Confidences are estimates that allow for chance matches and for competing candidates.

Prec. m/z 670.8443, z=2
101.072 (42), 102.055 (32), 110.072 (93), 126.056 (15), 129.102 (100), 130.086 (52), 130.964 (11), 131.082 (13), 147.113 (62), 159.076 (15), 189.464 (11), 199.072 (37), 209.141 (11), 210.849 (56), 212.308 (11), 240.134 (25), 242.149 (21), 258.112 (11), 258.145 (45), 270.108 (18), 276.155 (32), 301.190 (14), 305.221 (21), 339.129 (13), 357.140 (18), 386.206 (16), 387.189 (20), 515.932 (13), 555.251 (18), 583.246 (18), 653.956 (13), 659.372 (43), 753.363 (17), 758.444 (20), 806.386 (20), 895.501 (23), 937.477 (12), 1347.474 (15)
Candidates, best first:
1. ESASAHVAALQEK (confidence 0.99)
Modified residues: none; Chemical formula: C56H93N17O21; Precursor error: +0.6 ppm; Intensity explained: 77%; Bonds covered: 7 of 12; Source protein: Cell division protein FtsZ (ftsZ, Q0K6M9); Residues: 369-381; Protein's organism: Cupriavidus necator; Measured neutral mass: 1339.674 Da; Order not shown by the fragments: E1-A5, A9-L10
Explained peaks: 101.072 Imm-Q; 102.055 a1; 110.072 Imm-H; 129.102 y1-H2O; 130.086 y1-NH3; 131.082 int(SA-CO); 147.113 y1; 159.076 int(SA); 199.072 b2-H2O; 242.149 int(LQ); 258.145 y2-H2O; 270.108 b3-H2O; 276.155 y2; 357.140 b4-H2O; 386.206 y3-H2O; 387.189 y3-NH3; 555.251 a6; 583.246 b6; 659.372 y6; 753.363 b8; 758.444 y7; 806.386 b9-H2O; 895.501 y8; 937.477 b10

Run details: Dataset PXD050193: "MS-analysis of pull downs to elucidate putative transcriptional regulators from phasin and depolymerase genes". Origin (species): Cupriavidus necator H16. Experimental condition: strain: Re2058/pCB113 (derived from H16); material: promoter pull-down eluate from crude protein extract; medium: mineral salts medium with canola oil and urea; treatment: promoter DNA pull-down. The digestion used trypsin. Run on Q Exactive HF. Fragment m/z values are singly charged equivalents where a charge could be assigned, and as recorded otherwise.